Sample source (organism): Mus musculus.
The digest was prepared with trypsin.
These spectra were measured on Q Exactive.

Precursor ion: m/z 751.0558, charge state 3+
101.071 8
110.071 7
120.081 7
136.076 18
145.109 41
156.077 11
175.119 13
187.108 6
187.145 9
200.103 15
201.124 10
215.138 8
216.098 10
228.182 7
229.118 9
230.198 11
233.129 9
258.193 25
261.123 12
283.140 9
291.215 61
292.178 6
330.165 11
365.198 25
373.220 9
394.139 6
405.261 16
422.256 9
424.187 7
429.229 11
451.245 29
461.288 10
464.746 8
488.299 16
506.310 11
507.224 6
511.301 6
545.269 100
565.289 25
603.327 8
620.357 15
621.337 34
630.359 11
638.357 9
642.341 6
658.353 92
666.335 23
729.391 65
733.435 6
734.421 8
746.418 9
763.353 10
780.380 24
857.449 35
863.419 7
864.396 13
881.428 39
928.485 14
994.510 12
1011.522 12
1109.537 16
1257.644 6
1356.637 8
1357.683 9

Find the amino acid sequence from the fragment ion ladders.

Converting the precursor at m/z 751.0558 (3+) to neutral mass gives 2250.146 Da.

y ladder, starting at 19.018 for water plus a proton, read from the C-terminus:
y1 291.215: +272.197 = K(+144.10)
y2 451.245: +160.030 = C(+57.02)
y3 565.289: +114.044 = N
y4 666.335: +101.046 = T
y5 780.380: +114.045 = N
y6 881.428: +101.048 = T
y7 994.510: +113.082 = L/I
y8 1109.537: +115.027 = D
Going from the last y ion to the whole peptide (MH+): 1141.62 = an unresolved gap

For the b series, read from the N-terminus and start from a proton (1.007):
b1 258.193: +257.186 = L/I with the terminal +144.10
b2 373.220: +115.027 = D
b4 545.269: +172.049 = a gap that fits D + G (order open)
b5 658.353: +113.084 = L/I
b6 729.391: +71.038 = A
b7 857.449: +128.058 = Q
b8 928.485: +71.036 = A
b? 1257.644: +329.159 = an unresolved gap

b 928.485 plus y 1109.537 differs from the neutral mass plus two protons by 214.14 = a gap that fits L/I + T (order open)

Together the steps give [iTRAQ4plex]-LD(172.049 Da)LAQA(214.14 Da)DLTNTNC[Carbamidomethyl]K[iTRAQ4plex], with each open stretch written as its mass. Any L could be I.

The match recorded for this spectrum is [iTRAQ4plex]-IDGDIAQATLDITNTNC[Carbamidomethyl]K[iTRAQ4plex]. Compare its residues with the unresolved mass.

172.049: GD, 172.048 by calculation
214.14: TL, 214.132 by calculation
Its calculated mass is 2250.141 Da, and the precursor gives 2250.146.

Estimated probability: 99%
Assigned peaks:
mz,ion
545.269,b4
658.353,b5
729.391,b6
291.215,y1
145.109,whole tag
881.428,y6
857.449,b7
451.245,y2
258.193,b1
565.289,y3
780.380,y5
666.335,y4
1109.537,y8
200.103,int. AQ
928.485,b8
864.396,y6-NH3
994.510,y7
1011.522,b9-H2O
330.165,int. TLD
230.198,a1
630.359,a5
201.124,int. DI-CO
763.353,y5-NH3
216.098,int. TN
187.145,int. TL-CO
229.118,int. DI
373.220,b2
101.071,imm(Q)
215.138,int. TL
863.419,y6-H2O
1257.644,b11